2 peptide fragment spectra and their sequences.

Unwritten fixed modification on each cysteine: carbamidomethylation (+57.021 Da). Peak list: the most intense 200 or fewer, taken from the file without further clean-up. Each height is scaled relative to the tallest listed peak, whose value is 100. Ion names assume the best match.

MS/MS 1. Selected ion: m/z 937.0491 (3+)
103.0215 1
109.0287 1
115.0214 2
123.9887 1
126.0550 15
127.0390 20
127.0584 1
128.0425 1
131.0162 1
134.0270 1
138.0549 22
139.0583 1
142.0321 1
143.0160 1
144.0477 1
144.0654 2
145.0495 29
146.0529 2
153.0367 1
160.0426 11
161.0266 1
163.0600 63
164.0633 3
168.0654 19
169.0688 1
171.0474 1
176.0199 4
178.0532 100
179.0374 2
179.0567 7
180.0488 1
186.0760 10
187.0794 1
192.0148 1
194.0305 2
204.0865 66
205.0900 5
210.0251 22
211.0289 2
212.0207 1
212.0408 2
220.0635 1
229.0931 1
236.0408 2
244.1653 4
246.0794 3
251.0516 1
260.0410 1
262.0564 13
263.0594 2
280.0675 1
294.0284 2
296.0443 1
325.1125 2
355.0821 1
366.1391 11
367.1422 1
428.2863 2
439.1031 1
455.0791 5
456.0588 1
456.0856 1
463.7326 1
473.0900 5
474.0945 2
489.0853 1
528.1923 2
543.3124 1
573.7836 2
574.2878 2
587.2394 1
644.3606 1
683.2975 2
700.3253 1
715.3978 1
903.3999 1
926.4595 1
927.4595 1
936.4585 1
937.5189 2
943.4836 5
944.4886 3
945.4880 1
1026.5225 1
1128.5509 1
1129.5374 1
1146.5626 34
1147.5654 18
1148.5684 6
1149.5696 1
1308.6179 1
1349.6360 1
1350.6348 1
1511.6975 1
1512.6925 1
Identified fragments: 138.0549 = HexNAc fragment, 139.0583 = HexNAc fragment 13C, 144.0654 = HexNAc fragment, 168.0654 = HexNAc-2H2O, 169.0688 = HexNAc-2H2O 13C, 186.0760 = HexNAc-H2O, 187.0794 = HexNAc-H2O 13C, 204.0865 = HexNAc, 205.0900 = HexNAc 13C, 244.1653 = y2, 366.1391 = HexHexNAc, 367.1422 = HexHexNAc 13C, 428.2863 = y4, 528.1923 = Hex2HexNAc, 573.7836 = Y1(2+), 574.2878 = Y1(2+) 13C, 644.3606 = y6, 683.2975 = b7-NH3, 715.3978 = y7, 943.4836 = Y0, 944.4886 = Y0 13C, 945.4880 = Y0 13C2, 1146.5626 = Y1, 1147.5654 = Y1 13C, 1148.5684 = Y1 13C2, 1149.5696 = Y1 13C3, 1349.6360 = Y2, 1350.6348 = Y2 13C, 1511.6975 = Y3, 1512.6925 = Y3 13C
Likeliest peptide: NN(+1864.63)ATDALPK selected as M+1 - strong
Elemental formula: C109H182N14O70
Stretches of unproven order: T4-D5, A6-L7, P8-K9

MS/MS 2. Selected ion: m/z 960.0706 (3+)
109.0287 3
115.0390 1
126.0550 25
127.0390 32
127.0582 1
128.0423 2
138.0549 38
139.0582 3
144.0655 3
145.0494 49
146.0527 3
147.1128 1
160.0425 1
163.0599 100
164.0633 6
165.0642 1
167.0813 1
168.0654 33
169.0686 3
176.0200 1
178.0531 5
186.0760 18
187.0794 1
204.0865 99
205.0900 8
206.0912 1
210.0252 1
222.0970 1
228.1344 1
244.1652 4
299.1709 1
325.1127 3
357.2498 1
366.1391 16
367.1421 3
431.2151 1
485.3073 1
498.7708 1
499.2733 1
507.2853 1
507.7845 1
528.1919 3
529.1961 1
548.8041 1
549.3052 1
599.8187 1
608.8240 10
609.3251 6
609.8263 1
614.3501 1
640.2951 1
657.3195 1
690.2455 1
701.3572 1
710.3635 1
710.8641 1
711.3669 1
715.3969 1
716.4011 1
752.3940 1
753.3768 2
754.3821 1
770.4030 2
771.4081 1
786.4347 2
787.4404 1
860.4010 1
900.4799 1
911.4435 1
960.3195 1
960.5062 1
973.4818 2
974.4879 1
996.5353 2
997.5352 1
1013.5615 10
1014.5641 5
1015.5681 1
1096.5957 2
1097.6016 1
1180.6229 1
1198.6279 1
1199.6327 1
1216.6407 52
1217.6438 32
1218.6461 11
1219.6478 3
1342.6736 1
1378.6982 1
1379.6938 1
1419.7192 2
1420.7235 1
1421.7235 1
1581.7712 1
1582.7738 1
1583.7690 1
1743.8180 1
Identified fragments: 138.0549 = HexNAc fragment, 139.0582 = HexNAc fragment 13C, 144.0655 = HexNAc fragment, 168.0654 = HexNAc-2H2O, 169.0686 = HexNAc-2H2O 13C, 186.0760 = HexNAc-H2O, 187.0794 = HexNAc-H2O 13C, 204.0865 = HexNAc, 205.0900 = HexNAc 13C, 206.0912 = HexNAc 13C2, 244.1652 = y2, 366.1391 = HexHexNAc, 367.1421 = HexHexNAc 13C, 485.3073 = y4, 528.1919 = Hex2HexNAc, 529.1961 = Hex2HexNAc 13C, 608.8240 = Y1(2+), 609.3251 = Y1(2+) 13C, 609.8263 = Y1(2+) 13C2, 657.3195 = b6, 710.3635 = Y2(2+), 710.8641 = Y2(2+) 13C, 711.3669 = Y2(2+) 13C2, 715.3969 = y6, 716.4011 = y6 13C, 753.3768 = b7-NH3, 754.3821 = b7-NH3 13C, 770.4030 = b7, 771.4081 = b7 13C, 786.4347 = y7, 787.4404 = y7 13C, 1013.5615 = Y0, 1014.5641 = Y0 13C, 1015.5681 = Y0 13C2, 1216.6407 = Y1, 1217.6438 = Y1 13C, 1218.6461 = Y1 13C2, 1219.6478 = Y1 13C3, 1419.7192 = Y2, 1420.7235 = Y2 13C, 1421.7235 = Y2 13C2, 1581.7712 = Y3, 1582.7738 = Y3 13C, 1583.7690 = Y3 13C2
Likeliest peptide: IN(+1864.63)ATEQLPK - strong
Elemental formula: C114H192N14O70
Error: +0.2 ppm
Stretches of unproven order: I1-N2, T4-E5, P8-K9

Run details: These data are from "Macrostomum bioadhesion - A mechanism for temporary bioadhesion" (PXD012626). Source organism: Macrostomum lignano. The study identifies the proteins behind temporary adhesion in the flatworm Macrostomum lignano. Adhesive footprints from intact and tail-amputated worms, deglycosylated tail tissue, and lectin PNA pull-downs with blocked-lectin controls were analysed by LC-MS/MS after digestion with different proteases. Footprint, tail tissue or PNA pull-down proteins reduced (DTT), alkylated (iodoacetamide), digested with trypsin, chymotrypsin, V8, LysC or LysN, ZipTip C18 cleanup; nano-HPLC C18 column coupled to Q Exactive. The sample: strain: DV1; material: adhesive footprints. Digestion of the proteins employed trypsin. The instrument in this experiment was Q Exactive; ions were fragmented by HCD.